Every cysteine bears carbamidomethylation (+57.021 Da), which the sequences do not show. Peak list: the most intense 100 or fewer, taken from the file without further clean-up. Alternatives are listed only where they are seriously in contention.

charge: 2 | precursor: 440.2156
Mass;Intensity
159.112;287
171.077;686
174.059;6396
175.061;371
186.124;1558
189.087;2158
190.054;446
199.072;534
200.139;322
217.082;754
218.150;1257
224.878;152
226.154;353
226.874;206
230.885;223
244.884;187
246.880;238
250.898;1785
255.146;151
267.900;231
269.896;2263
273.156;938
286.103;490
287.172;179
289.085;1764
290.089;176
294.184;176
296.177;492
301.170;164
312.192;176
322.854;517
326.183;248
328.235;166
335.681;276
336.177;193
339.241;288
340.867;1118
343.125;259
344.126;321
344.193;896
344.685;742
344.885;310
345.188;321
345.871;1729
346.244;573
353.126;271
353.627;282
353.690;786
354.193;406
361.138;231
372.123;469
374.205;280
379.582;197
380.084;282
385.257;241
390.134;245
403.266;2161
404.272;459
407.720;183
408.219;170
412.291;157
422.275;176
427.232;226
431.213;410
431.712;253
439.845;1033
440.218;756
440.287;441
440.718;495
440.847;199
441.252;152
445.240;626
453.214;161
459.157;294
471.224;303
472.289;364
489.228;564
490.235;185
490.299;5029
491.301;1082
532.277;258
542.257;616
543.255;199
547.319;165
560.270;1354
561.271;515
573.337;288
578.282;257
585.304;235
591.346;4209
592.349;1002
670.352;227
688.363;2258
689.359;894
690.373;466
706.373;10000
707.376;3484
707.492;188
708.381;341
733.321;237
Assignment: (+42.01)-MDTSGKAK
How sure: very strong
Next best: none found
Mods: acetylation on the N-terminus | Formula: C35H62N10O14S | Error: -0.1 ppm | Share of listed intensity explained: 70% | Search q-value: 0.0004 | Precursor neutral mass: 878.417 Da | Order not shown by the fragments: none
Annotated peaks:
171.077 int(TS-H2O)
174.059 b1+
175.061 b1+ iso1
186.124 int(GK)
189.087 int(TS)
199.072 int(DT-H2O)
200.139 y2-H2O+
217.082 int(DT)
218.150 y2+
255.146 int(SGK-H2O)
273.156 int(SGK)
287.172 y6-H2O++
289.085 b2+
290.089 b2+ iso1
296.177 y6++
328.235 y3-H2O+
344.193 int(SGKA)
344.685 y7-H2O++
345.188 y7-H2O++ iso1
346.244 y3+
353.690 y7++
354.193 y7++ iso1
361.138 int(DTSG)
372.123 b3-H2O+
374.205 int(TSGK)
385.257 y4-H2O+
390.134 b3+
403.266 y4+
404.272 y4+ iso1
431.213 parent-H2O++
431.712 parent-H2O++ iso1
440.218 parent++
440.718 parent++ iso1
459.157 b4-H2O+
472.289 y5-H2O+
490.299 y5+
491.301 y5+ iso1
573.337 y6-H2O+
591.346 y6+
592.349 y6+ iso1
688.363 y7-H2O+
706.373 y7+
707.376 y7+ iso1
708.381 y7+ iso2
733.321 b7+

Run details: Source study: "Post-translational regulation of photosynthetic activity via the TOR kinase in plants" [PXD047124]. Sample from Nicotiana benthamiana. Recorded for this sample: material: leaf; treatment: AZD-8055 (TOR inhibitor); dose: 10 µM. Proteins were cut into peptides with trypsin. Peptides were fragmented with HCD and the spectra were recorded on Q Exactive.